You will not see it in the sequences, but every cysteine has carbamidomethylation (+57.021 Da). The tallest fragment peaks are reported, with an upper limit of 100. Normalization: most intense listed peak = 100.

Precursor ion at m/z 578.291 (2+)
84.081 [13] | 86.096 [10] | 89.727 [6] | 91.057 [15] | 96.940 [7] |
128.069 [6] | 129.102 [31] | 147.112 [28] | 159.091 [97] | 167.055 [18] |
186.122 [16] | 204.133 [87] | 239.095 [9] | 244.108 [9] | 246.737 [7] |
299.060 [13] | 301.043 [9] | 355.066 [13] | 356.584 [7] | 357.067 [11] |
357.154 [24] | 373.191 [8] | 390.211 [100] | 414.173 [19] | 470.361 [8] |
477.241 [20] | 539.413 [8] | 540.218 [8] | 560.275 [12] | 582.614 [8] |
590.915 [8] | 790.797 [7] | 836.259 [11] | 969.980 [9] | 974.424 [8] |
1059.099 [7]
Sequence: KGTIM(+15.99)EM(+15.99)VSK
Assignment confidence: low, 60%
Measured neutral mass: 1154.567 Da
Fragment assignments:
y1-H2O 129.102
y1 147.112
b2 186.122
imm. K-NH3 84.081
imm. L/I 86.096

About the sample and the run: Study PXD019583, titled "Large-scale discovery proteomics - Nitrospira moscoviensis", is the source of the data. Species: Nitrospira moscoviensis. Protease used: trypsin. What were the spectra measured on? Q Exactive.